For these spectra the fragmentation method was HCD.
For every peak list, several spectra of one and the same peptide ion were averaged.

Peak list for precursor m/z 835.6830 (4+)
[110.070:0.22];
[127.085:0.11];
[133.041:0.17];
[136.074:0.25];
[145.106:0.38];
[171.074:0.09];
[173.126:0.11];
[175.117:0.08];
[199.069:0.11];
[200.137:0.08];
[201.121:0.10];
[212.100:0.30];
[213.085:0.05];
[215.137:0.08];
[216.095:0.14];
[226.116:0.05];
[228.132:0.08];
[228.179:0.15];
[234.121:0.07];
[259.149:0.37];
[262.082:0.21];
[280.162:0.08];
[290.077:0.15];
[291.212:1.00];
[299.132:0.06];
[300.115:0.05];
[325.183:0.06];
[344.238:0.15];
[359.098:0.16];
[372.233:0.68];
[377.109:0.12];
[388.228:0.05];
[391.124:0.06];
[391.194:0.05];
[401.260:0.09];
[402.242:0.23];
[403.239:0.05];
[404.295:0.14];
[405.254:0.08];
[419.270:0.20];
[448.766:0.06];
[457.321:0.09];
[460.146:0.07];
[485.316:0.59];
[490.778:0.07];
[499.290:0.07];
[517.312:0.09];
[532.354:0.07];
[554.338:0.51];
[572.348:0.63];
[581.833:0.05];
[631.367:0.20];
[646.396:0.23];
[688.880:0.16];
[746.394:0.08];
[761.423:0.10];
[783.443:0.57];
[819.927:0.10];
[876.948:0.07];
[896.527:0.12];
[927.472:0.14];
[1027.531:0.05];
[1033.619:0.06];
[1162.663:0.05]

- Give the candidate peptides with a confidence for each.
  (+144.10)-NIISPNITC(+57.02)ESLTNFDDVEK(+144.10)DNIQK(+144.10)
Confidence: 0.99
Close rivals: n/a

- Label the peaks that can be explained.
  133.041 [immonium C(cam)] | 145.106 [whole tag] | 173.126 [int. IS-CO] | 200.137 [int. NI-CO] | 201.121 [int. IS] | 212.100 [int. PN] | 215.137 [int. IT] | 216.095 [int. TN] | 228.132 [int. NI] | 259.149 [b1] | 262.082 [int. TC(+57.02)] | 290.077 [int. C(+57.02)E] | 291.212 [y1] | 299.132 [int. SPN] | 325.183 [int. PNI] | 344.238 [a2] | 359.098 [int. C(+57.02)ES-H2O] | 372.233 [b2] | 377.109 [int. C(+57.02)ES] | 388.228 [y7 3+] | 391.124 [int. TC(+57.02)E] | 401.260 [y2-H2O] | 402.242 [y2-NH3] | 403.239 [y2-NH3 iso1] | 419.270 [y2] | 457.321 [a3] | 485.316 [b3] | 517.312 [y6 2+] | 532.354 [y3] | 554.338 [b4-H2O] | 572.348 [b4] | 581.833 [y7 2+] | 631.367 [y8 2+] | 646.396 [y4] | 688.880 [y9 2+] | 746.394 [y10 2+] | 761.423 [y5] | 783.443 [b6] | 819.927 [y11 2+] | 876.948 [y12 2+] | 896.527 [b7] | 927.472 [y13 2+] | 1027.531 [y15 2+] | 1033.619 [y6] | 1162.663 [y7]

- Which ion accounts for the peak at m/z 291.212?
  The ion y1 gives the peak at m/z 291.212; it corresponds to the last residue (K), charge 1+.

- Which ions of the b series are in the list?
  b1, b2, b3, b4, b6 and b7.

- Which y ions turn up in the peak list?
  y1, y2, y3, y4, y5, y6, y7, y8, y9, y10, y11, y12, y13 and y15.